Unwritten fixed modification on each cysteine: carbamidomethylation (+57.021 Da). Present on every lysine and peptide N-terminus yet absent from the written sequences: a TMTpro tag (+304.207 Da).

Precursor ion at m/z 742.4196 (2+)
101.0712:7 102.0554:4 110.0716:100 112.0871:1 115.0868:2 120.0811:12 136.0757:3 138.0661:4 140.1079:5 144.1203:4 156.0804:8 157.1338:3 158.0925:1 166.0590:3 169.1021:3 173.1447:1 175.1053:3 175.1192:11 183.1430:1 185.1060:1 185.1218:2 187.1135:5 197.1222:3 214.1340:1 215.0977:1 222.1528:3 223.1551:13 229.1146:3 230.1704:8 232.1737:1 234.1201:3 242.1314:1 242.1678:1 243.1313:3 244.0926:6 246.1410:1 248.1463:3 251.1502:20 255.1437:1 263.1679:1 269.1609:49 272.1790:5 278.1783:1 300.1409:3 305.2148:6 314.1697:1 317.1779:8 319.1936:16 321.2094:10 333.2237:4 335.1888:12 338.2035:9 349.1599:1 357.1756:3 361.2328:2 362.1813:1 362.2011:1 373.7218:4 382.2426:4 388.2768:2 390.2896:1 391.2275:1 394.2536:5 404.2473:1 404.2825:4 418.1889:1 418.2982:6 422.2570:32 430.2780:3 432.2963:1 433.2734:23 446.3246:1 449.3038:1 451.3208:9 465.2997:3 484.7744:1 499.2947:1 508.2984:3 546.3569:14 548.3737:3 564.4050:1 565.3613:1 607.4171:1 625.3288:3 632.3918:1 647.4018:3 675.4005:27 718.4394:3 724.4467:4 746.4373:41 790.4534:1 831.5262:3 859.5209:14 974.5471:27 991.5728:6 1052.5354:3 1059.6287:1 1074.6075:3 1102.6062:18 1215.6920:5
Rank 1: QLEAIDQLHL [90%]
Modified residues: only the fixed ones
Elemental formula: C60[13C]7H111N15[15N]2O20
Calculated mass: 1482.8367 Da
Mass error: -8.1 ppm
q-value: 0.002
Source protein: Alpha-actinin-4 (ACTN4, O43707)
Taxon: Homo sapiens
Order not fixed by the main ion series: H9-L10
Explained peaks:
101.0712,immonium Q
102.0554,immonium E
110.0716,immonium H
244.0926,internal-DQ
251.1502,y2-18
269.1609,y2
305.2148,cleaved tag
314.1697,internal-LEA
357.1756,internal-IDQ
382.2426,y3
433.2734,b1
546.3569,b2
625.3288,y5
647.4018,a3
675.4005,b3
718.4394,a4
746.4373,b4
831.5262,a5
859.5209,b5
974.5471,b6
1074.6075,a7
1102.6062,b7
1215.6920,b8

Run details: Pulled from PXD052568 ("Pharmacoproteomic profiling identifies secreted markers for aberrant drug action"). Sample species: Homo sapiens. Conditions of this sample: strain: HepaRG. For digestion, trypsin was used.